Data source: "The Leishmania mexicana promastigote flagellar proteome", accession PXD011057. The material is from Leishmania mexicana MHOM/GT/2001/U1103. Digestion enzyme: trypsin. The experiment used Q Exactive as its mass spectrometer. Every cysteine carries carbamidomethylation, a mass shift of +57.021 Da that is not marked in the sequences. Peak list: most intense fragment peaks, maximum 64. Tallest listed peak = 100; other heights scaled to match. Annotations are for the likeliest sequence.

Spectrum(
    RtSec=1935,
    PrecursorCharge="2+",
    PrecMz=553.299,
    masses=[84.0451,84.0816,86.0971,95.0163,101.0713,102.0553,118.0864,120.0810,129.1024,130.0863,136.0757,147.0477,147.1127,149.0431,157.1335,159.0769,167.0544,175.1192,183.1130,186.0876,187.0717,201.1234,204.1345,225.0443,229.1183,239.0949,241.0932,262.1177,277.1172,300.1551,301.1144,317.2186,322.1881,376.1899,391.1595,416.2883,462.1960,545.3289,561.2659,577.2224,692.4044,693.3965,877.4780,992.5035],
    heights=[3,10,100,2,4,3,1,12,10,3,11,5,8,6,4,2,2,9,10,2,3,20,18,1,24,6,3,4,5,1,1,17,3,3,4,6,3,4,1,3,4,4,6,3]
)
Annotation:
- 86.0971: imm. L/I
- 229.1183: b2
- 201.1234: a2
- 204.1345: y2
- 317.2186: y3
- 120.0810: imm. F
- 129.1024: y1-H2O
- 84.0816: imm. K-NH3
- 147.1127: y1
- 416.2883: y4
- 877.4780: y8
- 277.1172: int. FE
- 692.4044: y6
- 391.1595: int. NFE
- 545.3289: y5
- 262.1177: int. NF
- 376.1899: int. FEV
- 130.0863: y1-NH3
- 992.5035: y9
- 84.0451: imm. E-H2O
- 187.0717: int. DA
- 462.1960: int. ANFE
- 102.0553: imm. E
- 186.0876: int. AN
- 159.0769: int. DA-CO
- 561.2659: b5
- 300.1551: b3
- 301.1144: int. DAN
Best match: LDANFEVLGK
Estimated probability: 0.99
PTMs: none | Monoisotopic mass: 1104.5815 Da | Matched intensity: 79% | Bonds covered: 9 of 9 | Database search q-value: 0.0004 | From protein: isoleucine--tRNA ligase (LMXM_36_5620, E9ATZ6) | Position in protein: 923-932 | Precursor neutral mass: 1104.583 Da | Stretches of unproven order: none